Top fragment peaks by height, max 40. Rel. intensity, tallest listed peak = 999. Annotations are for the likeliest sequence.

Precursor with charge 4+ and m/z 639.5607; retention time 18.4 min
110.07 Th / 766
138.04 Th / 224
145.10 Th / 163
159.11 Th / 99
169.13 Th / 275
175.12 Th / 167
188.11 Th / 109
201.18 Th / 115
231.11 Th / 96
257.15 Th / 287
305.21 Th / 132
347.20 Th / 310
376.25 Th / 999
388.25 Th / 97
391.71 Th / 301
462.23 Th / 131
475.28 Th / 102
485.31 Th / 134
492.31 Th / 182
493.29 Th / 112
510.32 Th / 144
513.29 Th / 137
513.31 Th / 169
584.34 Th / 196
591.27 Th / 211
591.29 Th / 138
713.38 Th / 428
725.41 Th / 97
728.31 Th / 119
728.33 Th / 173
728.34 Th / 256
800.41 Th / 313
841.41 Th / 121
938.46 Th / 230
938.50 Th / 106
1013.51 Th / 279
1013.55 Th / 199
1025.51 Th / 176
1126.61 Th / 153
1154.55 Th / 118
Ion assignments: 110.07 [imm(H)] | 175.12 [y1] | 257.15 [b2 2+] | 305.21 [whole tag] | 347.20 [y3] | 376.25 [b1] | 391.71 [b5-H2O 2+] | 462.23 [y4] | 485.31 [a2] | 513.31 [b2] | 584.34 [b3] | 591.27 [y5] | 713.38 [b4] | 728.33 [y6] | 800.41 [b5] | 841.41 [y7] | 938.46 [y8] | 1013.55 [b7] | 1025.51 [y9] | 1126.61 [b8] | 1154.55 [y10]
Peptide: (itraq8)-AHAESVNLQFESPLHEDTAR [near certain]
Modified residues: an iTRAQ 8-plex tag on the N-terminus
Molecular formula: C103[13C]7H171N32[15N]O37
Share of listed intensity explained: 67%
Cleavages seen: 16 of 19
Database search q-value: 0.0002

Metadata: The sample derives from Arachis hypogaea. Sample details: run type: fraction series; material: shell; extract: high-pH reversed-phase peptide fraction; itraq channels: mixed treatment conditions. Digestion: trypsin. Recorded on TripleTOF 5600.